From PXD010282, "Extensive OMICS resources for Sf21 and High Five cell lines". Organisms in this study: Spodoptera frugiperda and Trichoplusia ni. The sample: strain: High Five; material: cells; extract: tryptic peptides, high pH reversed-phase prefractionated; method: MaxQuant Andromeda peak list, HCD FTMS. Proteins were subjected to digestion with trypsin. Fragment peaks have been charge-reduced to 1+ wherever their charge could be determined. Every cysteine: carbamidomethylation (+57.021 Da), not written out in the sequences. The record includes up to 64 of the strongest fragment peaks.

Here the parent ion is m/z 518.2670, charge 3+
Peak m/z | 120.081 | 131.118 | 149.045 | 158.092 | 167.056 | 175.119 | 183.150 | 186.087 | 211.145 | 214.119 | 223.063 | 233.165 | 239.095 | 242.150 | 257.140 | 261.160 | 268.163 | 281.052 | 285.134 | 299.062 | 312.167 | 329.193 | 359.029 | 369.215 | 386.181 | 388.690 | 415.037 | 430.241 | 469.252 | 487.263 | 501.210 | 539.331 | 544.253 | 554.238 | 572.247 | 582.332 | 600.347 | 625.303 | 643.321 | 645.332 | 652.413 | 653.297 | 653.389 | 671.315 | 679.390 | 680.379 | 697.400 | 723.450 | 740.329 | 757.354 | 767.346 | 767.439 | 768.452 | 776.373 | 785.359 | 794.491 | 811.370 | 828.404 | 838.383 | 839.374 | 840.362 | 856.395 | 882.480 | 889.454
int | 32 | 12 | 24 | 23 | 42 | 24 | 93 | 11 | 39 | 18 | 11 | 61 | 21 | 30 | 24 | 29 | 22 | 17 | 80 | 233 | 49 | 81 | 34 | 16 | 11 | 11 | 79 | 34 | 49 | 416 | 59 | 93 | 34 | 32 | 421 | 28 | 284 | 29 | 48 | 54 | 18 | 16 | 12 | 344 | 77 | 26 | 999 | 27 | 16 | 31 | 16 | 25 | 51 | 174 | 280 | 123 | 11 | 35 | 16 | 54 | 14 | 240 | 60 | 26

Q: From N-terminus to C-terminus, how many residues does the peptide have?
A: Number of residues: 15.

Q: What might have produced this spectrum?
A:
#1 HFTDAVNAPLGTPGR 99%

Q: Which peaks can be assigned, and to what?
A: 697.400 (y7), 572.247 (b5), 487.263 (y5), 671.315 (b6), 600.347 (y6), 785.359 (b7), 856.395 (b8), 183.150 (internal-PL-28), 329.193 (y3), 285.134 (b2), 679.390 (y7-18), 882.480 (y9), 501.210 (b4), 839.374 (b8-17), 312.167 (y3-17), 469.252 (y5-18), 643.321 (a6), 211.145 (internal-PL), 828.404 (a8), 544.253 (a5), 430.241 (y4), 554.238 (b5-18), 120.081 (imm F), 582.332 (y6-18), 680.379 (y7-17), 175.119 (y1), 257.140 (a2), 158.092 (y1-17), 268.163 (internal-PLG), 214.119 (internal-VN), 767.346 (b7-18), 369.215 (internal-PLGT), 838.383 (b8-18), 386.181 (b3), 186.087 (internal-NA)